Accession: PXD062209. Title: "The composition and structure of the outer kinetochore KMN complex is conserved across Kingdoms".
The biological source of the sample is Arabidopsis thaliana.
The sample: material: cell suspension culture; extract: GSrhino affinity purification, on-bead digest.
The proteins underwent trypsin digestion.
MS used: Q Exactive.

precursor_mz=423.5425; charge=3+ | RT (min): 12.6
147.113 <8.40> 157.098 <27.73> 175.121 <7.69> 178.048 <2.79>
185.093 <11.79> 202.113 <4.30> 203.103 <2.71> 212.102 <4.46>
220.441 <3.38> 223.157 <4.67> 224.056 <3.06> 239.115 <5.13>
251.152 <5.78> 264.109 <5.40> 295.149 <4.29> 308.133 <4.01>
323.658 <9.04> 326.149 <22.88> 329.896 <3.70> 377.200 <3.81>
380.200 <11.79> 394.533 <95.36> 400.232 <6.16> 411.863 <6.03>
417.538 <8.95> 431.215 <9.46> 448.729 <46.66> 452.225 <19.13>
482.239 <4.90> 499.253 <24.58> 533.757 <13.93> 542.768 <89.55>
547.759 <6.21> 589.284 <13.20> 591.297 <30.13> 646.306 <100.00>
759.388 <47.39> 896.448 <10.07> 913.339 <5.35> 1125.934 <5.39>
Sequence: SPSTHIGHNYR
How sure: 0.99
Modified residues: none | Intensity explained: 88%
Annotated peaks: 646.306: y5 | 394.533: y10+++ | 542.768: y9++ | 759.388: y6 | 448.729: y7++ | 591.297: y10++ | 157.098: a2 | 499.253: y8++ | 326.149: int(STH) | 452.225: y3 | 533.757: y9-H2O++ | 589.284: y4 | 185.093: b2 | 380.200: y6++ | 896.448: y7 | 323.658: y5++ | 417.538: p-H2O+++ | 175.121: y1 | 547.759: b10++ | 251.152: int(HI) | 239.115: int(TH) | 223.157: int(HI-CO) | 295.149: y4++